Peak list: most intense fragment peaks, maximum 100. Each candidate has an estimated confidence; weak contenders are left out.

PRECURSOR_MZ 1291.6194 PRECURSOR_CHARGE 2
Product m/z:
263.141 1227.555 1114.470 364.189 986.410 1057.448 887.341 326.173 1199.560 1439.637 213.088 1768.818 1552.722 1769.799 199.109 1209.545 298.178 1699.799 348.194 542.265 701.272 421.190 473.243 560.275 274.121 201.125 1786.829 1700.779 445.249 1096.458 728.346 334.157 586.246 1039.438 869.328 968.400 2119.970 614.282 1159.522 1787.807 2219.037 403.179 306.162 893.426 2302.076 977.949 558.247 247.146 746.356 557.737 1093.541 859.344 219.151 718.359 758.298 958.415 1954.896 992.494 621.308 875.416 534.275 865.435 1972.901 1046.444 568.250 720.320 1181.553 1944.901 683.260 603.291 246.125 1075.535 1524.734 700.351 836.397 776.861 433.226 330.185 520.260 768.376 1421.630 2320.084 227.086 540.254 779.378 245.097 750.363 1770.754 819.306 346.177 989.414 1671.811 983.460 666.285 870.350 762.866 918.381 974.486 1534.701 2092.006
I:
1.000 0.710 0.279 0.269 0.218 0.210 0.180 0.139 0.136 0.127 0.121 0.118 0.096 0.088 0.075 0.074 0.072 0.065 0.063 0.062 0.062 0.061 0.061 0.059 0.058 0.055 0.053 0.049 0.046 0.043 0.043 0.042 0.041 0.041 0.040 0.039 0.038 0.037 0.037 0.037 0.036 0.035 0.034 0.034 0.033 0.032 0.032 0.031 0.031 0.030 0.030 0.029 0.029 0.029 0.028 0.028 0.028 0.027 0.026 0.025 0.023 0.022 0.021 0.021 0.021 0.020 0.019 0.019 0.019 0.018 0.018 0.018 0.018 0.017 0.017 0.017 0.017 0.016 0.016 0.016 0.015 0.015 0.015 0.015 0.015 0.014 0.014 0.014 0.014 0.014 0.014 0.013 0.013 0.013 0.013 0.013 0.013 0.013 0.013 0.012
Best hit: not identified
Measured neutral mass: 2581.224 Da

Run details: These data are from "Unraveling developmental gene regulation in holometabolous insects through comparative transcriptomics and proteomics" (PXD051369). The origin of the sample is Bombyx mori. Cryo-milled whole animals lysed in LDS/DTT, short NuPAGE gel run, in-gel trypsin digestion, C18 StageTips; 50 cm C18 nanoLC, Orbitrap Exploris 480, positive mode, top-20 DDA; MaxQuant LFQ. Conditions of this sample: material: whole animal; time: egg, freshly laid (white); stage: egg. The proteins underwent trypsin digestion. Note that the data were acquired on Orbitrap Exploris 480 with HCD fragmentation.